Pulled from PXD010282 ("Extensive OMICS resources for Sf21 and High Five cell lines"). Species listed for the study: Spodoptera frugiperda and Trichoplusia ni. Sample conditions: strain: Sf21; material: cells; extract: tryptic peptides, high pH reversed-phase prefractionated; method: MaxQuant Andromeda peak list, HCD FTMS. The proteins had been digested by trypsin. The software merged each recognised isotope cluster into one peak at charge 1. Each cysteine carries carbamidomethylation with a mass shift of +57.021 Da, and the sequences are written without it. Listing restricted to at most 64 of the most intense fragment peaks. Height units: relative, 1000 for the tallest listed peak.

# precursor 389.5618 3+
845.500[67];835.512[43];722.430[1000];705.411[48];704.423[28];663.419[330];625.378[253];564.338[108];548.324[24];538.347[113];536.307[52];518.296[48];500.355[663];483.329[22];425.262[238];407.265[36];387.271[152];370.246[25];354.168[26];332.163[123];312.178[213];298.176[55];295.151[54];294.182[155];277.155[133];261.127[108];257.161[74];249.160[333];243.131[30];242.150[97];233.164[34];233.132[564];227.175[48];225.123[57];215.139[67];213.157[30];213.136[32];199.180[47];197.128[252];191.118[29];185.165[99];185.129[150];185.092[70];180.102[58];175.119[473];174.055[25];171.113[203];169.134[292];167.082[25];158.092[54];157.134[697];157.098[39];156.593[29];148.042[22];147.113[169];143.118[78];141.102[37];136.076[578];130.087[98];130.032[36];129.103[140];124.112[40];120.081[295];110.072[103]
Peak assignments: 110.072 [H immonium], 156.593 [y2++], 157.134 [a2], 158.092 [y1-NH3], 175.119 [y1], 185.129 [b2], 213.136 [y3++], 295.151 [y2-NH3], 298.176 [int. LPS], 312.178 [y2], 332.163 [b3], 425.262 [y3], 538.347 [y4], 548.324 [y9++], 625.378 [y5], 704.423 [y6-H2O], 705.411 [y6-NH3], 722.430 [y6], 835.512 [y7]
Putative IDs:
- AIM[Oxidation]LPSIIHR (confidence 99%)
Calculated mass: 1165.6641 Da; Bonds covered: 9 of 9; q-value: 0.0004; Neutral mass: 1165.664 Da